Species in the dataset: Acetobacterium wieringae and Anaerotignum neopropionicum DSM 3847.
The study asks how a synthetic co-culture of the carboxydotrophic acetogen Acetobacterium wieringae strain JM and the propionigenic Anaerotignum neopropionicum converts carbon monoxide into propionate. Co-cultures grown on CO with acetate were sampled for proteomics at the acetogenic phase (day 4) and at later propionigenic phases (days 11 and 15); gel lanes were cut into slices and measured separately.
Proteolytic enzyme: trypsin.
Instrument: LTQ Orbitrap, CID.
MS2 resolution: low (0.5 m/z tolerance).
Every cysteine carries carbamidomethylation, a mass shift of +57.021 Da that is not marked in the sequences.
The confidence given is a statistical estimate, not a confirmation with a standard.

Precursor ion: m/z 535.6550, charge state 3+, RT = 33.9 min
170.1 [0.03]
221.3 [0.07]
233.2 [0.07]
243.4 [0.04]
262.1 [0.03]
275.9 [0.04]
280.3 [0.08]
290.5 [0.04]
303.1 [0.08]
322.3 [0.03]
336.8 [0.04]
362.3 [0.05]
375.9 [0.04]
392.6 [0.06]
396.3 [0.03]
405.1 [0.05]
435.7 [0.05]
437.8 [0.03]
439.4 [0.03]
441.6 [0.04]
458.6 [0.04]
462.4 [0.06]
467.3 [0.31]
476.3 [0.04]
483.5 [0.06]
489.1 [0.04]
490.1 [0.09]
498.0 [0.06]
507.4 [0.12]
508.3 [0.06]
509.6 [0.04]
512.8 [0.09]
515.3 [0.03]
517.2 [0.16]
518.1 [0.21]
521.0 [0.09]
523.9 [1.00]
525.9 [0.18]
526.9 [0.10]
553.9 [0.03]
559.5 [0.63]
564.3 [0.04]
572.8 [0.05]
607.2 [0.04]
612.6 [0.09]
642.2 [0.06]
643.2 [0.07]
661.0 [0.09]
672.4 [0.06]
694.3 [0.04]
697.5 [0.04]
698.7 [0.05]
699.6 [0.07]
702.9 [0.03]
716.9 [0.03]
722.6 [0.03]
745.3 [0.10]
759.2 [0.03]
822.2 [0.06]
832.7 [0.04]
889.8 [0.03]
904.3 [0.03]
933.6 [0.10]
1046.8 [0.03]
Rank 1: KGVQPPINVLPSLSR
Confidence: very likely
Modifications: none
Calculated mass: 1603.9410 Da
Precursor mass error: +1.4 ppm
Matched intensity: 41%
Bond coverage: 5 of 14
Protein: V-type ATP synthase beta chain (ntpB, A0A136WD19)
Taxon: Anaerotignum neopropionicum
Stretches of unproven order: K1-V3, Q4-V9, S12-L13, S14-R15
Fragment assignments:
- y2, 262.1
- y4, 462.4
- y5, 559.5
- y12 2+, 661.0
- b9, 933.6
- b9 2+, 467.3
- b10, 1046.8
- b10 2+, 523.9
- b4-NH3, 396.3